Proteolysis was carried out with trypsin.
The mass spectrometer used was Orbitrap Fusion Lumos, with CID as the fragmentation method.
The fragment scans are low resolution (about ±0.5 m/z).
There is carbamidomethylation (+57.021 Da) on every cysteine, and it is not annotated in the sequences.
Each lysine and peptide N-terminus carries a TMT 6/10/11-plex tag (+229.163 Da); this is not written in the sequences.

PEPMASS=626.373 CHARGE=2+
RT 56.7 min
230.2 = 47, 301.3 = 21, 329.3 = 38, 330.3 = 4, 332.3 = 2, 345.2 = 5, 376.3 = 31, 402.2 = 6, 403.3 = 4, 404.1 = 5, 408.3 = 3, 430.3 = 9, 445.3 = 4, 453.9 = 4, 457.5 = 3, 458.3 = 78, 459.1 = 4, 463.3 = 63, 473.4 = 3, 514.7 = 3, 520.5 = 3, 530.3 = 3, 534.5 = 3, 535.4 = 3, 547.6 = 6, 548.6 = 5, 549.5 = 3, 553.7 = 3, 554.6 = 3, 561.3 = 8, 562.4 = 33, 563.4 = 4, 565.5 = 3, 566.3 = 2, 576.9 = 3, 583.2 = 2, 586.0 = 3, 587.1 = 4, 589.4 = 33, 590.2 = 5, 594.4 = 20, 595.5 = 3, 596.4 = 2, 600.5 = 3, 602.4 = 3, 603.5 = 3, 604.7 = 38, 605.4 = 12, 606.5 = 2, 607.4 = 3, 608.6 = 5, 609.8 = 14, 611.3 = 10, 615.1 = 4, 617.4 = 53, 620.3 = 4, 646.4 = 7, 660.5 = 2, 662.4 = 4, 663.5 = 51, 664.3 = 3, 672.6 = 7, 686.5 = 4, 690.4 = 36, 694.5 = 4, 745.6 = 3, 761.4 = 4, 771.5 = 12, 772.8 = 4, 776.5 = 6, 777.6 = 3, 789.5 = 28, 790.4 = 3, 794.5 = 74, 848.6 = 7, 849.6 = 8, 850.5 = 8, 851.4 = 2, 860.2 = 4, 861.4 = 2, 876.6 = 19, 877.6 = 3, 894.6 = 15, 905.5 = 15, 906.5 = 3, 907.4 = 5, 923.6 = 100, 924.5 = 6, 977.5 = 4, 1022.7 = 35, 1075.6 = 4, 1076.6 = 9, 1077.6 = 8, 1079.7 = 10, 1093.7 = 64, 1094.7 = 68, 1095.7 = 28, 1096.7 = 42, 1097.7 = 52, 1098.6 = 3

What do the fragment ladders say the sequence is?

Precursor m/z 626.373 at 2+ works out to 1250.731 Da neutral mass.

Series: y; read from: C-terminus; start: water plus a proton (19.018):
y1 376.3: +357.3 = K(+229.16)
y2 463.3: +87.0 = S
y3 562.4: +99.1 = V
y4 663.5: +101.1 = T
y5 794.5: +131.0 = M
y6 923.6: +129.1 = E
Gap from the last y ion to MH+: 328.1 = V with the terminal +229.16

Stepping through the b ions from the N-terminus, beginning from a proton (1.007):
b1 329.3: +328.3 = V with the terminal +229.16
b2 458.3: +129.0 = E
b3 589.4: +131.1 = M
b4 690.4: +101.0 = T
b5 789.5: +99.1 = V
b6 876.6: +87.1 = S
Step from the last b ion to MH+ less water: 357.1 = K(+229.16)

Peptide match VEMTVSK; calc. mass 1250.731 Da.

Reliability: high
Explained peaks: 376.3: y1, 463.3: y2, 562.4: y3, 663.5: y4, 794.5: y5, 923.6: y6, 329.3: b1, 458.3: b2, 589.4: b3, 690.4: b4, 789.5: b5, 876.6: b6, 646.4: y4-NH3, 776.5: y5-H2O, 905.5: y6-H2O, 771.5: b5-H2O, 301.3: a1, 430.3: a2, 561.3: a3, 662.4: a4, 617.4: prec-H2O 2+, 563.4: y3 M+1, 590.2: b3 M+1, 664.3: y4 M+1, 790.4: b5 M+1, 877.6: b6 M+1, 924.5: y6 M+1